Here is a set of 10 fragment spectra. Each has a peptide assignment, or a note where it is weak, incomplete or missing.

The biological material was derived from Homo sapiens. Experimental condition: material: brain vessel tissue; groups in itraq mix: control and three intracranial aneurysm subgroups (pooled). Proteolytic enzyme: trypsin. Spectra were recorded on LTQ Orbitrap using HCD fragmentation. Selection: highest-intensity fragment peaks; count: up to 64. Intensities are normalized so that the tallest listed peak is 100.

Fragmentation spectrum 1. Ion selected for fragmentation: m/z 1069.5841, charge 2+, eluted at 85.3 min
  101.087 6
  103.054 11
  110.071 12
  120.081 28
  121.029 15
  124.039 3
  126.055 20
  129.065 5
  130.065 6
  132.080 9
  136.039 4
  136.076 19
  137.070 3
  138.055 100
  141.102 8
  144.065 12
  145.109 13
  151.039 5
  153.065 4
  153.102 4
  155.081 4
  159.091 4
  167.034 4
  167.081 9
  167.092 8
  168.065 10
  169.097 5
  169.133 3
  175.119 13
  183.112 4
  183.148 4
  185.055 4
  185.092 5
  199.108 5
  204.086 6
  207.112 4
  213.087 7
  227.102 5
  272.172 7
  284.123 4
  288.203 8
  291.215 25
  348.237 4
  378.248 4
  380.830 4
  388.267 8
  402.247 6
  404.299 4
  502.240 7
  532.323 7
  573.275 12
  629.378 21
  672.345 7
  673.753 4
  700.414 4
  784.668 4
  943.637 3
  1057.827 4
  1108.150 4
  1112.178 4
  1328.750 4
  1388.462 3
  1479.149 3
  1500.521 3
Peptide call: [+144.1021]-ENNAVYAFLGLTAPPGSK[+144.1021] via the M+1 peak
How sure: strong
Alternatives: none
Intensity explained: 26% | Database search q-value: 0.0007 | Taxon: Homo sapiens | Order taken from the database: E1-N3, Y6-T12, P15-G16
Peaks accounted for: 120.081 immonium F | 136.076 immonium Y | 145.109 cleaved tag | 291.215 y1 | 378.248 y2 | 502.240 b3 | 532.323 y4 | 573.275 b4 | 629.378 y5 | 672.345 b5 | 700.414 y6

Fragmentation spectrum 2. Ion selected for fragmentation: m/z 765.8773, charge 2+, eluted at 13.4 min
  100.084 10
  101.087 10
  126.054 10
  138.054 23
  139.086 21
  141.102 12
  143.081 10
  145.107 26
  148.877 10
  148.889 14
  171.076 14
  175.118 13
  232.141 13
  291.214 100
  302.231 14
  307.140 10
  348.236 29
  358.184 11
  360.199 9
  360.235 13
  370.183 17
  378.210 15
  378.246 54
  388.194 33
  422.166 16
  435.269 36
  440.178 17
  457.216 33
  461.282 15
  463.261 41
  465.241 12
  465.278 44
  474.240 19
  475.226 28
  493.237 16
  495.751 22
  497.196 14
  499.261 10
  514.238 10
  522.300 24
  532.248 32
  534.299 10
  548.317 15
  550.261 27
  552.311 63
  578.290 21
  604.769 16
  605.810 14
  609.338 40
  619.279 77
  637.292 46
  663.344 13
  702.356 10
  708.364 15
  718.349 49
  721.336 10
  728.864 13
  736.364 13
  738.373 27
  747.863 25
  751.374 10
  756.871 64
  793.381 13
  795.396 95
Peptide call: [+144.1021]-SSSSGSVGE[+57.0215]SSSK[+144.1021]
How sure: moderate
Alternatives: none
Peaks accounted for: 232.141 b1 | 291.214 y1 | 360.235 y2-H2O | 378.210 a3 | 378.246 y2 | 388.194 b3-H2O | 465.241 a4 | 465.278 y3 | 475.226 b4-H2O | 493.237 b4 | 532.248 b5-H2O | 534.299 y4-H2O | 550.261 b5 | 552.311 y4 | 619.279 b6-H2O | 637.292 b6 | 708.364 a7 | 718.349 b7-H2O | 736.364 b7 | 738.373 y5 | 756.871 prec-H2O++ | 793.381 b8 | 795.396 y6

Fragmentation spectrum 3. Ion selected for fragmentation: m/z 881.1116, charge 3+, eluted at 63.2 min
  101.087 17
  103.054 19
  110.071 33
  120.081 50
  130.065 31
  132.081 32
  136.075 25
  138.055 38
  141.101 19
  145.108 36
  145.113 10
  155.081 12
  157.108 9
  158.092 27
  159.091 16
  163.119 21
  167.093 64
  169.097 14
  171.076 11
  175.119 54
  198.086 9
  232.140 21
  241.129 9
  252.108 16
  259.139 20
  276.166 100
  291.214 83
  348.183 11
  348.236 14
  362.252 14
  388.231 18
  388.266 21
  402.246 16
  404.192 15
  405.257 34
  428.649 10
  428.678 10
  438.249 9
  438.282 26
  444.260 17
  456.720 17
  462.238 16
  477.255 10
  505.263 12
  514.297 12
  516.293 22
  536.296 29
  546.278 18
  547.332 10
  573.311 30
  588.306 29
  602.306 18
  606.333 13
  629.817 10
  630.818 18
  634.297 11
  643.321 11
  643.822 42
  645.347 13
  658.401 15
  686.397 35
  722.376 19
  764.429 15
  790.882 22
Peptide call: [+144.1021]-VSGQGLHEGH[+57.0215]TFEPAEFIIDTR
How sure: very weak
Alternatives: [+144.1021]-VSGQGLH[+57.0215]EGHTFEPAEFIIDTR, very weak
Too few site-determining ions to place the modification firmly.
Peaks accounted for, assuming the first: 110.071 immonium H | 120.081 immonium F | 145.108 cleaved tag | 157.108 y1-H2O | 158.092 y1-NH3 | 175.119 y1 | 259.139 y2-NH3 | 276.166 y2 | 388.231 b3 | 505.263 b9++ | 516.293 b4 | 573.311 b5 | 602.306 b10++ | 643.822 b11-H2O++ | 658.401 a6 | 686.397 b6 | 764.429 y6 | 790.882 b13++

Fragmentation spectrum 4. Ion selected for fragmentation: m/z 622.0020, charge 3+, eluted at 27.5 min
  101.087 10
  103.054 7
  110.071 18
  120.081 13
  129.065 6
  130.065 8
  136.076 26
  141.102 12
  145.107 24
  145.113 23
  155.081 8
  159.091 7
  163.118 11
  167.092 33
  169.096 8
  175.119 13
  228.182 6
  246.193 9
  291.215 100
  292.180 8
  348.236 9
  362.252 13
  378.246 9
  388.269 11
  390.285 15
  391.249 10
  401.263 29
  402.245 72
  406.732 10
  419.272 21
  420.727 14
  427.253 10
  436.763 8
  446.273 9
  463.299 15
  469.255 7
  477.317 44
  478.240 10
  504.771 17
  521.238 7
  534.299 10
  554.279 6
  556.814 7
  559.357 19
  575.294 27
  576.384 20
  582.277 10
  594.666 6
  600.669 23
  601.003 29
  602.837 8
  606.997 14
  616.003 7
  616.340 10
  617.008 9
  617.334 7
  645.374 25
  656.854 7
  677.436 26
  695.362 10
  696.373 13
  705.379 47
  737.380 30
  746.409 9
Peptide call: [+144.1021]-FVPAEM[+15.9949]GTH[+57.0215]TVSVK[+144.1021]
How sure: weak
Alternatives: [+144.1021]-FVP[+15.9949]AEMGTH[+57.0215]TVSVK[+144.1021], very weak; [+144.1021]-FVPAE[+57.0215]M[+15.9949]GTHTVSVK[+144.1021], very weak
Too few site-determining ions to place the modification firmly.
Peaks accounted for, assuming the first: 110.071 immonium H | 120.081 immonium F | 291.215 y1 | 292.180 b1 | 390.285 y2 | 391.249 b2 | 427.253 y6-H2O++ | 477.317 y3 | 559.357 y4-NH3 | 576.384 y4 | 600.669 prec-CH4SO+++ | 601.003 prec-CH4SO+++ M+1 | 616.003 prec-H2O+++ | 616.340 prec-H2O+++ M+1 | 677.436 y5 | 705.379 y12-CH4SO++ | 737.380 y12++

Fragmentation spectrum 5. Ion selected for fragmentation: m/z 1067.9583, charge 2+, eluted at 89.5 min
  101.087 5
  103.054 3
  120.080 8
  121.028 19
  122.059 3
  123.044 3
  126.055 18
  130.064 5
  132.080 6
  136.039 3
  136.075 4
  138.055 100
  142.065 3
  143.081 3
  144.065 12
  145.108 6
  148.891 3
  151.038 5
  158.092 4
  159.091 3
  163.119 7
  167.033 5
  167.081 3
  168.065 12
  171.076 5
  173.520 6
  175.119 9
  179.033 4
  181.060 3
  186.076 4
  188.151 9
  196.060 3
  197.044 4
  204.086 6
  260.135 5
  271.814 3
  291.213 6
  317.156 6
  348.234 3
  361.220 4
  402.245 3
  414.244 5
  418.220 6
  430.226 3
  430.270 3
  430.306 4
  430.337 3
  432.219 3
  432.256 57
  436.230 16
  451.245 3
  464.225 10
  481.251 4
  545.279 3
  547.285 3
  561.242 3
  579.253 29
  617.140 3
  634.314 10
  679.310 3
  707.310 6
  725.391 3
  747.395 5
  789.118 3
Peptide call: [+144.1021]-N[+0.9840]GFDQC[+57.0215]DYGWLSDASVR
How sure: strong
Alternatives: none
Intensity explained: 38% | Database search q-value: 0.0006 | Taxon: Homo sapiens | Order taken from the database: C6-W10, S15-V16
Peaks accounted for: 120.080 immonium F | 136.075 immonium Y | 145.108 cleaved tag | 158.092 y1-NH3 | 159.091 immonium W | 175.119 y1 | 260.135 b1 | 317.156 b2 | 361.220 y3 | 414.244 y4-H2O | 432.256 y4 | 436.230 a3 | 464.225 b3 | 547.285 y5 | 561.242 b4-H2O | 579.253 b4 | 634.314 y6 | 707.310 b5 | 747.395 y7

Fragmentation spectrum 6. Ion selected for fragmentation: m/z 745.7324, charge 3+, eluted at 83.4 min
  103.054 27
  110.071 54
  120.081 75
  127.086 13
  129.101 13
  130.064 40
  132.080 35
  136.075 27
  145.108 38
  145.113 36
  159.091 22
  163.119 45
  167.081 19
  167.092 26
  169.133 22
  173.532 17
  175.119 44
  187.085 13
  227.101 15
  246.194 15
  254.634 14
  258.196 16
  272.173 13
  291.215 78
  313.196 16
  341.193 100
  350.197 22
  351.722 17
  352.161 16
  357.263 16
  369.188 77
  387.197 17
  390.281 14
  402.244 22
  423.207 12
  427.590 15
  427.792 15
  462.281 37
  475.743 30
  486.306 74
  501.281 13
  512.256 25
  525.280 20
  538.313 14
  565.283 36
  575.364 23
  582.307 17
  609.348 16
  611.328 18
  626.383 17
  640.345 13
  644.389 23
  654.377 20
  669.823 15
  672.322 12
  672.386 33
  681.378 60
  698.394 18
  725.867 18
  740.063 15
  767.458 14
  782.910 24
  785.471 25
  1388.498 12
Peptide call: unassigned

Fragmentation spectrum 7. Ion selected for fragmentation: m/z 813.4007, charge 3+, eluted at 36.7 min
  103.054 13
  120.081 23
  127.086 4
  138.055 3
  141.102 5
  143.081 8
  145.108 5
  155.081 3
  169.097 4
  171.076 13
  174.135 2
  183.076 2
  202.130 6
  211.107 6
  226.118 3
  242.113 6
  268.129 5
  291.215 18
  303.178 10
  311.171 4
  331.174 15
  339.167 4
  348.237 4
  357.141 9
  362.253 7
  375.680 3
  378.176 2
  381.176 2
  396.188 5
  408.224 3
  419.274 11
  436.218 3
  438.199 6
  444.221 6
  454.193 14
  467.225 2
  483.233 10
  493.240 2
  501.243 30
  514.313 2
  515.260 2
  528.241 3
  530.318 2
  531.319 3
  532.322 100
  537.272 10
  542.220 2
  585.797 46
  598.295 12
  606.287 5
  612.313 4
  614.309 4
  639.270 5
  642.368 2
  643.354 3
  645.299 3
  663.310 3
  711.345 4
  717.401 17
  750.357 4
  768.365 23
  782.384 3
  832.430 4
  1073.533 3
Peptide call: [+144.1021]-GEP[+15.9949]GPP[+15.9949]GPAGFAGPP[+15.9949]GADGQP[+15.9949]GAK[+144.1021]
How sure: moderate
Alternatives: none
Peaks accounted for: 120.081 immonium F | 127.086 int. GP-CO | 141.102 int. PA-CO | 143.081 int. P[+15.9949]G-CO | 145.108 cleaved tag | 155.081 int. GP | 169.097 int. PA | 171.076 int. P[+15.9949]G | 174.135 a1 | 202.130 b1 | 211.107 int. PP[+15.9949] | 226.118 int. GPA | 242.113 int. QP[+15.9949] | 268.129 int. P[+15.9949]GP | 291.215 y1 | 303.178 a2 | 331.174 b2 | 339.167 int. P[+15.9949]GPA | 357.141 int. P[+15.9949]GAD | 362.253 y2 | 381.176 int. P[+15.9949]GPP[+15.9949] | 396.188 int. P[+15.9949]GPAG | 419.274 y3 | 436.218 int. PP[+15.9949]GPA | 438.199 int. P[+15.9949]GPP[+15.9949]G | 444.221 b3 | 454.193 int. PP[+15.9949]GAD | 483.233 b4-H2O | 493.240 int. PP[+15.9949]GPAG | 501.243 b4 | 514.313 y4-H2O | 532.322 y4 | 537.272 y10++ | 542.220 int. P[+15.9949]GADGQ | 585.797 y11++ | 598.295 b5 | 614.309 y12++ | 643.354 y5-NH3 | 711.345 b6 | 717.401 y6 | 750.357 b7-H2O | 768.365 b7 | 832.430 y7 | 1073.533 y10

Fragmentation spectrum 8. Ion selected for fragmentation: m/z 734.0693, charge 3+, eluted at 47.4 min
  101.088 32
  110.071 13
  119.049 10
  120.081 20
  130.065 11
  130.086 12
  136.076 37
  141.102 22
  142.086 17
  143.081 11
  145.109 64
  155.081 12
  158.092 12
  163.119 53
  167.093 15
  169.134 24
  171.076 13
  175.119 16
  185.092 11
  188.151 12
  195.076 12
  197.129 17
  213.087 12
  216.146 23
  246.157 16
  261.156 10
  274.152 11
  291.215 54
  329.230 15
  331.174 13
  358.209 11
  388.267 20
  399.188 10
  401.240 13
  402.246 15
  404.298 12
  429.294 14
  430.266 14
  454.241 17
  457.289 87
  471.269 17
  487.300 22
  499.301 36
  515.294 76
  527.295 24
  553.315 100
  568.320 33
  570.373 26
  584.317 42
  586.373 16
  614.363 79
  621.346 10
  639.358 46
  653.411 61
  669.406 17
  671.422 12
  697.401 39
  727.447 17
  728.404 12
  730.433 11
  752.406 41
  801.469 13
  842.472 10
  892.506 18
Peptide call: [+144.1021]-EGPVGLP[+15.9949]GIDGRPGPIGPAGAR
How sure: very weak
Alternatives: none
Peaks accounted for: 145.109 cleaved tag | 158.092 y1-NH3 | 175.119 y1 | 246.157 y2 | 274.152 b1 | 331.174 b2 | 399.188 int. P[+15.9949]GID | 454.241 y5-NH3 | 471.269 y5 | 499.301 a4 | 527.295 b4 | 553.315 y12++ | 584.317 b5 | 669.406 a6 | 697.401 b6 | 752.406 y16++ | 892.506 y10

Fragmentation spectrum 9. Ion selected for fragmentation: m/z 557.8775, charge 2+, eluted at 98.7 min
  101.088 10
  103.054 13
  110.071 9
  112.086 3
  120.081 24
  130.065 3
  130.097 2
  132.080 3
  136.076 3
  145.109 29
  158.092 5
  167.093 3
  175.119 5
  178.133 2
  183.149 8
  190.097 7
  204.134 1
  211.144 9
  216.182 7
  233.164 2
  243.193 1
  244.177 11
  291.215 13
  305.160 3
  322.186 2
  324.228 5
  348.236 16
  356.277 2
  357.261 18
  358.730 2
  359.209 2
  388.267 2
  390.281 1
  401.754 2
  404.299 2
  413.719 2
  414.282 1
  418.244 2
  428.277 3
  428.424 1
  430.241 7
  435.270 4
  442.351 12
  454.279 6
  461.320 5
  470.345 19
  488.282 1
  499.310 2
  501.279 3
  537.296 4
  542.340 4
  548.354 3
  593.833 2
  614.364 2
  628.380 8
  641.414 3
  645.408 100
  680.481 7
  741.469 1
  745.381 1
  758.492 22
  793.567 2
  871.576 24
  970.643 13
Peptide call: [+144.1021]-VLLPLIFR
How sure: very strong
Alternatives: none
Intensity explained: 67% | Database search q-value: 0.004 | Taxon: Homo sapiens | Order taken from the database: none
Peaks accounted for: 112.086 immonium R-NH3 | 120.081 immonium F | 145.109 cleaved tag | 158.092 y1-NH3 | 175.119 y1 | 183.149 int. LP-CO | 211.144 int. LP | 216.182 a1 | 244.177 b1 | 305.160 y2-NH3 | 322.186 y2 | 324.228 int. LLP | 357.261 b2 | 418.244 y3-NH3 | 435.270 y3 | 442.351 a3 | 470.345 b3 | 548.354 y4 | 628.380 y5-NH3 | 645.408 y5 | 680.481 b5 | 741.469 y6-NH3 | 758.492 y6 | 793.567 b6 | 871.576 y7

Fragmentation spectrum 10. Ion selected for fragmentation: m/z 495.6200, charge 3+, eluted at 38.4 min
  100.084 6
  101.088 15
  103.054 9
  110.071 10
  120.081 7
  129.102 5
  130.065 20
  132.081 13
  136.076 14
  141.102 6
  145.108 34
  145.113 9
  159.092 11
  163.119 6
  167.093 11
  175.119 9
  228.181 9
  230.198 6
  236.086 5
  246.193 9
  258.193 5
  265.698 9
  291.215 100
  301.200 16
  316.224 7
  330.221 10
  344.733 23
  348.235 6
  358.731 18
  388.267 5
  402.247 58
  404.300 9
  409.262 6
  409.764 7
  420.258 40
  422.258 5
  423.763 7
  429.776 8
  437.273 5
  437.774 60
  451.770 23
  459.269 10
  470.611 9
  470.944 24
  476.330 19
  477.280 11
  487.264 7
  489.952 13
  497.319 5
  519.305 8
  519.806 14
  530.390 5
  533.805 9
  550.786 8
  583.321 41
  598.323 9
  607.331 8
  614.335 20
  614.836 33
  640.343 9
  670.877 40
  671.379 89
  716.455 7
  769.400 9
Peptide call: [+144.1021]-IK[+144.1021]E[+57.0215]WYEK[+144.1021]
How sure: strong
Alternatives: none
Intensity explained: 38% | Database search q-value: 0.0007 | Taxon: Homo sapiens | Order taken from the database: none
Peaks accounted for: 136.076 immonium Y | 145.108 cleaved tag | 159.092 immonium W | 230.198 a1 | 258.193 b1 | 265.698 b2++ | 291.215 y1 | 358.731 b3++ | 402.247 y2-H2O | 420.258 y2 | 451.770 b4++ | 530.390 b2 | 583.321 y3 | 614.335 y6++ | 716.455 b3 | 769.400 y4